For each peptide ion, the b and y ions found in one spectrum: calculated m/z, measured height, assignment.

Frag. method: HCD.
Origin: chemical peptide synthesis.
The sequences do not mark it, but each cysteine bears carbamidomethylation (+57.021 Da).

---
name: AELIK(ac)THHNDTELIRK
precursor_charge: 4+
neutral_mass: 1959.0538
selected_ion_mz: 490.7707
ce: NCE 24
mass: [147.113, 201.087, 265.195, 314.171, 380.240, 416.298, 455.241, 511.943, 529.382, 549.637, 563.304, 587.332, 630.346, 631.834, 682.357, 759.472, 767.410, 823.952]
y: [3, 24, 1, 4, 1, 1, 4, 16, 1, 42, 3, 100, 14, 1, 6, 1, 17, 3]
ion: ["y1", "b2", "y4++", "b3", "y6++", "y3", "y11+++", "y12+++", "y4", "y13+++", "y9++", "y14+++", "y15+++", "y10++", "y11++", "y6", "y12++", "y13++"]

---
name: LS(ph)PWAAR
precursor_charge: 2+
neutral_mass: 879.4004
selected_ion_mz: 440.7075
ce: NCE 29
mass: [175.119, 246.156, 281.090, 300.666, 317.193, 503.272, 600.325, 767.324]
y: [12, 9, 14, 46, 44, 100, 72, 3]
ion: ["y1", "y2", "b2", "y5++", "y3", "y4", "y5", "y6"]

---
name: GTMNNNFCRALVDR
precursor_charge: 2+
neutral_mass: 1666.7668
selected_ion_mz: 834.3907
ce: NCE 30
mass: [159.076, 175.119, 290.146, 389.214, 404.160, 502.298, 518.203, 518.771, 573.336, 575.793, 583.745, 632.814, 640.287, 689.821, 755.356, 779.314, 805.880, 1095.446, 1166.483, 1279.567, 1378.635, 1493.662]
y: [2, 100, 11, 11, 2, 11, 2, 3, 14, 5, 4, 6, 3, 5, 6, 2, 3, 8, 5, 7, 5, 80]
ion: ["b2", "y1", "y2", "y3", "b4", "y4", "b5", "y8++", "y5", "y9++", "b10++", "y10++", "b11++", "b12++", "y12++", "b7", "y13++", "b9", "b10", "b11", "b12", "b13"]

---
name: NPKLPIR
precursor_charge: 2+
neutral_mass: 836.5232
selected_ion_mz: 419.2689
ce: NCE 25
mass: [175.119, 212.103, 313.721, 340.198, 362.247, 385.256, 453.282, 498.340, 626.435, 663.419, 723.488]
y: [11, 6, 37, 5, 100, 53, 9, 64, 28, 3, 11]
ion: ["y1", "b2", "y5++", "b3", "y6++", "y3", "b4", "y4", "y5", "b6", "y6"]

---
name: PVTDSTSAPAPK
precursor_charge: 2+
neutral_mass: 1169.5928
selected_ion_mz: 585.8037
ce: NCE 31
mass: [147.113, 197.128, 244.166, 298.176, 315.203, 412.255, 413.203, 483.293, 570.325, 671.372, 758.404, 873.431, 927.442, 974.479, 1073.547]
y: [10, 46, 34, 13, 3, 30, 8, 6, 8, 10, 19, 22, 3, 100, 17]
ion: ["y1", "b2", "y2", "b3", "y3", "y4", "b4", "y5", "y6", "y7", "y8", "y9", "b10", "y10", "y11"]

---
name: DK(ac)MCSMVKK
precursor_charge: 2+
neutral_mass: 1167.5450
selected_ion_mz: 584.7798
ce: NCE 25
mass: [147.113, 275.208, 286.140, 374.276, 417.180, 442.214, 505.317, 527.266, 592.349, 664.243, 752.379, 795.283, 883.420, 894.352, 1022.447]
y: [19, 23, 70, 7, 16, 5, 5, 64, 15, 2, 51, 6, 100, 13, 2]
ion: ["y1", "y2", "b2", "y3", "b3", "y7++", "y4", "y8++", "y5", "b5", "y6", "b6", "y7", "b7", "b8"]

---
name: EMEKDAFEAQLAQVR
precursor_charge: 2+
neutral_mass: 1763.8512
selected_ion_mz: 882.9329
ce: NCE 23
mass: [175.119, 261.090, 274.187, 390.133, 402.246, 473.283, 518.228, 586.367, 633.255, 688.370, 704.292, 714.426, 752.891, 785.463, 818.412, 851.360, 914.505, 980.403, 1051.440, 1061.574, 1132.611, 1179.499, 1247.638, 1292.583, 1363.620, 1375.733, 1491.678, 1504.775, 1590.747]
y: [42, 11, 28, 21, 41, 59, 16, 39, 41, 77, 54, 40, 56, 86, 27, 38, 100, 33, 16, 82, 65, 13, 91, 21, 25, 15, 9, 5, 10]
ion: ["y1", "b2", "y2", "b3", "y3", "y4", "b4", "y5", "b5", "y12++", "b6", "y6", "y13++", "y7", "y14++", "b7", "y8", "b8", "b9", "y9", "y10", "b10", "y11", "b11", "b12", "y12", "b13", "y13", "b14"]